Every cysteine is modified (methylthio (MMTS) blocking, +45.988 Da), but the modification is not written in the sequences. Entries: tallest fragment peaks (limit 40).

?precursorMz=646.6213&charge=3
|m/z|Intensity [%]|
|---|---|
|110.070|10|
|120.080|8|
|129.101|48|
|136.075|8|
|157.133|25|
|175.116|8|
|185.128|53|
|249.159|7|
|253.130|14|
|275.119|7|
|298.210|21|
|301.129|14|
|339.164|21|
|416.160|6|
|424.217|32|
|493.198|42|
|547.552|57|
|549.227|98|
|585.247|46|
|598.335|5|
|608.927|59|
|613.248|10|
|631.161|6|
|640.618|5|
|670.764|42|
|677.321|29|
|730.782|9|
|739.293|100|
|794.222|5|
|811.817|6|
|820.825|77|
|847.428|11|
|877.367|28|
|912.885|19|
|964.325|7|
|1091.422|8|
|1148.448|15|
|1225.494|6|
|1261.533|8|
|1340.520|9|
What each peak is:
- 739.293: y12 2+
- 549.227: y4
- 820.825: y13 2+
- 608.927: y15 3+
- 547.552: y13 3+
- 185.128: b2
- 585.247: y14 3+
- 670.764: y11 2+
- 424.217: y7 2+
- 677.321: y5
- 877.367: y14 2+
- 157.133: a2
- 298.210: b3
- 339.164: y5 2+
- 912.885: y15 2+
- 1148.448: b10
- 301.129: internal YH
- 847.428: y7
- 613.248: y10 2+
- 110.070: immonium H
- 730.782: y12-NH3 2+
- 1340.520: y11
- 1261.533: b11
- 1091.422: b9
- 136.075: immonium Y
- 175.116: y1
- 275.119: y4 2+
- 1225.494: y10
- 811.817: y13-H2O 2+
- 640.618: precursor-H2O 3+
- 598.335: b5
Call: IAIYHDCNDGIKPCQR (confident, 99%)
Modified residues: only the fixed ones
Chemical formula: C80H128N24O24S4
Monoisotopic mass: 1936.8416 Da
Precursor error: +0.2 ppm
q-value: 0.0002
Stretches of unproven order: C7-D9, P13-Q15

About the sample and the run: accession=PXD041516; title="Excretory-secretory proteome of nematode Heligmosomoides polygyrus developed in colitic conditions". Taxonomy: Heligmosomoides polygyrus bakeri. Proteolysis: trypsin. The instrument was LTQ Orbitrap Elite.